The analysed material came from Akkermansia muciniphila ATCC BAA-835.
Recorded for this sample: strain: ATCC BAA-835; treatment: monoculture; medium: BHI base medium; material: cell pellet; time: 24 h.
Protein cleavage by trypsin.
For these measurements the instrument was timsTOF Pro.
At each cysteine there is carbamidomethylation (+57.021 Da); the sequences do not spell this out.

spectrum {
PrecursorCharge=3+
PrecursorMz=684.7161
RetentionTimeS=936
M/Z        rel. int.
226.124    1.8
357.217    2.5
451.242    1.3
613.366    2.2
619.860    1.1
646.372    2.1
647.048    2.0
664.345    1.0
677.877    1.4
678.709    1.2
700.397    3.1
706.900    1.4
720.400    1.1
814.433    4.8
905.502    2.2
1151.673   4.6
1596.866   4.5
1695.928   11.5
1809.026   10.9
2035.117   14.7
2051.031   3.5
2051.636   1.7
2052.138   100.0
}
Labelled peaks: 613.366 is y_5; 700.397 is y_6 +S; 814.433 is y_7 +N; 451.242 is y_8++ +S; 664.345 is y_12++; 1596.866 is y_14 +LR; 1695.928 is y_15 +V; 1809.026 is y_16 +L; 646.372 is y_17+++ +K; 357.217 is b_3 +DKL; 1151.673 is b_10; 619.860 is b_11++ +S; 720.400 is b_13++ +NS; 678.709 is p-H2O+++; 2052.138 is p
Assignment: DKLVLRPSEISNSPEVIR, 90%
Mods: none | Elemental formula: C89H154N26O29 | Calculated monoisotopic mass: 2051.1375 Da | Precursor mass error: -5.4 ppm | Bond coverage: 9 of 17 | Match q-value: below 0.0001 | Observed mass: 2051.126 Da | Order not fixed by the main ion series: L5-R6, P7-I10, P14-R18